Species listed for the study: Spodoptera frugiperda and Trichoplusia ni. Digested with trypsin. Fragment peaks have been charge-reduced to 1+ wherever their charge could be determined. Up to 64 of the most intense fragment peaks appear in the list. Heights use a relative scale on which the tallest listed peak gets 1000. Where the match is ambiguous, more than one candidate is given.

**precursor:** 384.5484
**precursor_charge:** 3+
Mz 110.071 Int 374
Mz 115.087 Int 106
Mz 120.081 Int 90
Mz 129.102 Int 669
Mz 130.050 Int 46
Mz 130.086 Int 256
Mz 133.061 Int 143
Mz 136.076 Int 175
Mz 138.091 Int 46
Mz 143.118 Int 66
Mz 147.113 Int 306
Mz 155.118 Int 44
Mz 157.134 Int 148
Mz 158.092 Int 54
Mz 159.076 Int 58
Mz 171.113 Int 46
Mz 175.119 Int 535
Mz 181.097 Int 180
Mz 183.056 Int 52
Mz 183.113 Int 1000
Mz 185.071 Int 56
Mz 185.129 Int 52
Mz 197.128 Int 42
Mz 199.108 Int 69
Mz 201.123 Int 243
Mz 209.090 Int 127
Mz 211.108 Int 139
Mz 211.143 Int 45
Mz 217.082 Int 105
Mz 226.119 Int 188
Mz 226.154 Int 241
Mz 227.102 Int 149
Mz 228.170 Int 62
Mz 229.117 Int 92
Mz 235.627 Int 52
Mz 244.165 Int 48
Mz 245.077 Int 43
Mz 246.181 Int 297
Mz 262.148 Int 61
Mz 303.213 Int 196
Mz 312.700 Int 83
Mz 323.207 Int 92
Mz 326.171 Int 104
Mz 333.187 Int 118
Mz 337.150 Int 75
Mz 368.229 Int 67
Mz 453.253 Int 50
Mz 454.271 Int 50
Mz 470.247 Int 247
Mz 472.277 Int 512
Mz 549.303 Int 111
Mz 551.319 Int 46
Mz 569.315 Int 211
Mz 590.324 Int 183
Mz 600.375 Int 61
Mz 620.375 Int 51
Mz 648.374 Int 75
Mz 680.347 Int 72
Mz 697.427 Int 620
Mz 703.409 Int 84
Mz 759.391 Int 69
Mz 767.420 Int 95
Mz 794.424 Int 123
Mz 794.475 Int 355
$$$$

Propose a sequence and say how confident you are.
* EVEPPKPEVK: 0.99

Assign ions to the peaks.
147.113 → y1
246.181 → y2
472.277 → y4
600.375 → y5
697.427 → y6
794.475 → y7
229.117 → b2
129.102 → y1-H2O
130.086 → y1-NH3
228.170 → y2-H2O
454.271 → y4-H2O
453.253 → y8-H2O(2+)
211.108 → b2-H2O
759.391 → b7-H2O
201.123 → a2
323.207 → int. PPK
326.171 → int. VEP
549.303 → int. PPKPE
551.319 → int. PKPEV
648.374 → int. PPKPEV

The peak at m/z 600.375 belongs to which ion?
m/z 600.375 = y5; the last 5 residues (KPEVK), charge 1+.